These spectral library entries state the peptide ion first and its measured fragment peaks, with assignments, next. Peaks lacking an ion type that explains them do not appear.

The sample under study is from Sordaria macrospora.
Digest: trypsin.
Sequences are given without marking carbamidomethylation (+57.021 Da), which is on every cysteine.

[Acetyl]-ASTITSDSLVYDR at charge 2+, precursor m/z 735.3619
114.055, 6 <b1>
136.076, 7 <Y immonium>
158.092, 2 <y1-NH3>
171.077, 3 <internal ST-H2O>
175.119, 19 <y1>
183.076, 2 <b2-H2O>
187.144, 5 <internal TI-CO>
189.087, 2 <internal ST>
197.128, 4 <internal TI-H2O>
201.088, 2 <b2>
201.124, 4 <internal SL>
215.139, 5 <internal TI>
284.124, 58 <b3-H2O>
290.145, 5 <y2>
302.134, 14 <b3>
397.207, 24 <b4-H2O>
403.219, 2 <internal STIT>
415.220, 8 <b4>
436.180, 3 <y3-NH3>
453.208, 19 <y3>
498.253, 2 <b5-H2O>
516.266, 8 <b5>
552.277, 12 <y4>
585.284, 2 <b6-H2O>
752.392, 27 <y6>
849.402, 2 <y7-H2O>
867.414, 13 <y7>
954.452, 38 <y8>
1037.486, 3 <y9-H2O>
1055.500, 100 <y9>
1168.587, 16 <y10>
P(correct): 0.99

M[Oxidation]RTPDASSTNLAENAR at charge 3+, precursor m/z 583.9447
175.119, 17 <y1>
185.130, 2 <internal LA>
198.087, 3 <internal TN-H2O>
213.086, 2 <internal PD>
216.098, 4 <internal TN>
246.156, 3 <y2>
309.138, 4 <b5²⁺>
344.656, 2 <b6²⁺>
360.199, 12 <y3>
379.170, 4 <b7-H2O²⁺>
388.170, 4 <b7²⁺>
473.204, 3 <b9-H2O²⁺>
489.241, 32 <y4>
560.278, 100 <y5>
617.270, 23 <b5>
624.307, 3 <b6-CH4SO>
673.364, 31 <y6>
688.310, 29 <b6>
711.340, 5 <b7-CH4SO>
757.326, 10 <b7-H2O>
770.370, 8 <y7-NH3>
775.338, 24 <b7>
787.406, 38 <y7>
798.379, 4 <b8-CH4SO>
844.368, 10 <b8-H2O>
862.373, 10 <b8>
888.443, 10 <y8>
945.398, 5 <b9-H2O>
963.419, 3 <b9>
P(correct): 0.99

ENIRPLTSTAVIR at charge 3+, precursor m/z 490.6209
102.053, 9 <a1>
112.088, 6 <R-NH3 immonium>
145.097, 6 <internal TA-CO>
161.092, 8 <internal TS-CO>
171.077, 10 <internal TS-H2O>
171.113, 8 <internal AV>
173.093, 5 <internal TA>
175.119, 38 <y1>
183.149, 20 <internal PL-CO>
189.088, 7 <internal TS>
211.145, 6 <internal PL>
226.082, 15 <b2-H2O>
244.093, 8 <b2>
248.137, 12 <b4-H2O²⁺>
271.176, 14 <y2-NH3>
288.203, 26 <y2>
294.181, 8 <internal PLT-H2O>
312.192, 8 <internal PLT>
387.272, 64 <y3>
458.309, 100 <y4>
495.268, 100 <b4-H2O>
513.275, 7 <b4>
559.357, 66 <y5>
592.323, 6 <b5-H2O>
646.388, 85 <y6>
695.420, 8 <a6>
705.405, 63 <b6-H2O>
723.415, 13 <b6>
747.434, 30 <y7>
806.455, 35 <b7-H2O>
824.463, 9 <b7>
893.487, 16 <b8-H2O>
957.574, 12 <y9>
1113.675, 36 <y10>
1226.761, 48 <y11>
1340.801, 27 <y12>
P(correct): 0.99

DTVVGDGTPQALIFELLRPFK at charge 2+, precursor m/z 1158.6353
199.071, 6 <b2-H2O>
199.145, 2 <internal VV>
201.122, 2 <internal TV>
217.082, 9 <b2>
226.119, 6 <internal PQ>
272.126, 2 <internal VGD>
297.155, 6 <internal PQA>
298.139, 48 <b3-H2O>
316.150, 31 <b3>
371.191, 2 <internal VVGD>
391.234, 18 <y3>
410.239, 4 <internal PQAL>
415.217, 9 <b4>
472.239, 3 <b5>
547.335, 16 <y4>
569.253, 2 <b6-H2O>
626.286, 4 <b7-H2O>
644.292, 2 <b7>
660.422, 5 <y5>
727.322, 11 <b8-H2O>
745.332, 8 <b8>
773.495, 12 <y6>
786.469, 5 <y13²⁺>
902.542, 10 <y7>
1049.621, 24 <y8>
1050.614, 28 <y19²⁺>
1162.698, 17 <y9>
1275.767, 9 <y10>
1346.820, 14 <y11>
1554.903, 2 <y13-NH3>
1571.930, 100 <y13>
1730.006, 3 <y15>
1844.994, 11 <y16>
1902.045, 29 <y17>
P(correct): 0.99